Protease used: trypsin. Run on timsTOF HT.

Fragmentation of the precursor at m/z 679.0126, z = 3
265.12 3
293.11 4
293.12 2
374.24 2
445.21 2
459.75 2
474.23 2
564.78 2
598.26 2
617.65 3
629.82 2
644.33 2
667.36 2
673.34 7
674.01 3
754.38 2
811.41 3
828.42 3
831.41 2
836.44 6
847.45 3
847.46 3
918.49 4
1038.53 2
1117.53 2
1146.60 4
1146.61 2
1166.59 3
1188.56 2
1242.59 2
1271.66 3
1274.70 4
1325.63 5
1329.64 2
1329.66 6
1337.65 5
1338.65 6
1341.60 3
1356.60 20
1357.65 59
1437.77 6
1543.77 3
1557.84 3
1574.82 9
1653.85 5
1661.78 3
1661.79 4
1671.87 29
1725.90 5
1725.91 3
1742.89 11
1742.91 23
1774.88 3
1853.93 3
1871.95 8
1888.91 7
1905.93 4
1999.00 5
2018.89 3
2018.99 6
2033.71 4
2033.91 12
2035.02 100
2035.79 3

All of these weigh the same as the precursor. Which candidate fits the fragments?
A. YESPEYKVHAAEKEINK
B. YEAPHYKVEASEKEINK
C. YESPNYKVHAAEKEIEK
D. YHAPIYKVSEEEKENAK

YEAPHYKVEASEKEINK, candidate B. Matched ions (b and y): 8 for A, 20 for B, 5 for C and 2 for D.

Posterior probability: 0.99
Annotation: 265.12 = a2, 293.11 = b2, 374.24 = y3, 445.21 = b7++, 459.75 = y8++, 598.26 = b5, 673.34 = precursor-NH3+++, 754.38 = int(PHYKVE), 836.44 = y14++, 847.45 = y7, 918.49 = y8, 1117.53 = b9, 1146.60 = y10, 1188.56 = b10, 1274.70 = y11, 1437.77 = y12, 1574.82 = y13, 1653.85 = y14-H2O, 1661.78 = b14, 1671.87 = y14, 1725.90 = y15-NH3, 1742.91 = y15, 1774.88 = b15, 1853.93 = y16-H2O, 1871.95 = y16, 1888.91 = b16, 2035.02 = precursor